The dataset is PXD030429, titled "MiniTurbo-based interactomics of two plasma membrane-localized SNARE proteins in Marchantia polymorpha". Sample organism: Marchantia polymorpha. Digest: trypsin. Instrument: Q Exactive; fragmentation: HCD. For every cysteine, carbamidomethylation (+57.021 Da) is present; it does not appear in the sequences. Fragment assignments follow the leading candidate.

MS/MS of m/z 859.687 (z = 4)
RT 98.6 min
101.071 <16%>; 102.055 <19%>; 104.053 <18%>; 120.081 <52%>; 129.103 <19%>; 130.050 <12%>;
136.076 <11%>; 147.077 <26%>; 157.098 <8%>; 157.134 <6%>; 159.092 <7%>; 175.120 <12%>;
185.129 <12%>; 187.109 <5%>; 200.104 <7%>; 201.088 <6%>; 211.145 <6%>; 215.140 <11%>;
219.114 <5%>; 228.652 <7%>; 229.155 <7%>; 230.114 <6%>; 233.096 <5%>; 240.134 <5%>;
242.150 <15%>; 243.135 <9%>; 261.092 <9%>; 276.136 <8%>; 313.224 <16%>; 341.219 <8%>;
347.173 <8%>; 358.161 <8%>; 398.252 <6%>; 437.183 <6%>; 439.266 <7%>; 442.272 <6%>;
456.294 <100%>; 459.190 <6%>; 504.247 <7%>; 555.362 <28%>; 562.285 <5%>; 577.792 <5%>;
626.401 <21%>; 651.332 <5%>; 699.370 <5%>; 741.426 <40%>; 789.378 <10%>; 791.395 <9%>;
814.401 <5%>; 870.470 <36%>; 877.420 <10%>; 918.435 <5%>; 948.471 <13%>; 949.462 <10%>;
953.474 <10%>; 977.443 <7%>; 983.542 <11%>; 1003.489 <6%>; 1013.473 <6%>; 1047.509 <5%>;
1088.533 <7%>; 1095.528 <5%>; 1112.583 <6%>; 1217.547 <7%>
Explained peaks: 175.120 is y1 +R, 456.294 is y4 +PLA, 228.652 is y4 2+, 555.362 is y5 +V, 626.401 is y6 +A, 741.426 is y7 +D, 870.470 is y8 +E, 983.542 is y9 +L, 1112.583 is y10 +E, 185.129 is b2 +LA, 242.150 is b3 +G, 341.219 is b4 +V, 442.272 is b5 +T, 699.370 is b8 +DAA, 814.401 is b9 +D, 953.474 is b18 2+, 439.266 is y4-NH3, 1088.533 is b21-NH3 2+, 157.134 is a2, 313.224 is a4, 129.103 is int GV-CO, 157.098 is int GV, 187.109 is int VS, 211.145 is int PL, 215.140 is int LE-CO, 230.114 is int TQ, 233.096 is int TM, 243.135 is int LE, 261.092 is int ME, 358.161 is int LED, 101.071 is immonium Q, 102.055 is immonium E, 104.053 is immonium M, 136.076 is immonium Y
First choice: LAGVTDAADYLSTQLEKEVSTMELEDAVPLAR
ID confidence: high
Bond coverage: 15 of 31; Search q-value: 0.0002; Measured neutral mass: 3434.719 Da; Stretches of unproven order: L1-A2, D6-A8, Y10-E18, V19-M22, P29-A31